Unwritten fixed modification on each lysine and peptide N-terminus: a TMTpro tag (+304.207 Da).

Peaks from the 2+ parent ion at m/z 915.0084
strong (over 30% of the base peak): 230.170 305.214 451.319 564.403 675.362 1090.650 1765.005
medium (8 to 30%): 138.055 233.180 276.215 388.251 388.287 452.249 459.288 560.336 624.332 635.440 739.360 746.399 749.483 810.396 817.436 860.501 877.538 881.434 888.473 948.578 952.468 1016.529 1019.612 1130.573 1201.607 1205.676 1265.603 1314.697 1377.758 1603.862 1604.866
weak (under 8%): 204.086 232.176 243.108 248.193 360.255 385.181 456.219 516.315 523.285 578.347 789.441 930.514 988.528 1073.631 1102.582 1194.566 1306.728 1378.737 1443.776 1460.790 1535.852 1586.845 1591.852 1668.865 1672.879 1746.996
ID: M[Oxidation]ATN[Deamidated]AAAQNAIK (prob. 99%)
Chemical formula: C65[13C]14H135N17[15N]4O25S
Calculated monoisotopic mass: 1828.0010 Da
Precursor error: +0.7 ppm
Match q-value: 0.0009
Organism: Mus musculus
Measured neutral mass: 1828.002 Da
Residues whose order the peaks leave open: none
Peak labels: QN internal at 243.108, whole tag at 305.214, AAQN internal at 385.181, y1 at 451.319, b1 at 452.249, b2-64 at 459.288, b2 at 523.285, b3-64 at 560.336, y2 at 564.403, b3 at 624.332, y3 at 635.440, b4-64 at 675.362, b4 at 739.360, b5-64 at 746.399, y4 at 749.483, b5 at 810.396, b6-64 at 817.436, y5 at 877.538, b6 at 881.434, b7-64 at 888.473, y6 at 948.578, b7 at 952.468, b8-64 at 1016.529, y7 at 1019.612, y8-17 at 1073.631, y8 at 1090.650, b9-64 at 1130.573, b9 at 1194.566, b10-64 at 1201.607, y9 at 1205.676, b10 at 1265.603, y10 at 1306.728, b11-64 at 1314.697, y11 at 1377.758

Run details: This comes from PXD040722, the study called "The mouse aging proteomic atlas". The biological material was derived from Mus musculus. Recorded for this sample: strain: C57BL/6J; genotype: wild type; mixed in run: ages 6, 15, 24 and 30 months. Protease for the digest: trypsin. Analysis was carried out on Orbitrap Fusion Lumos.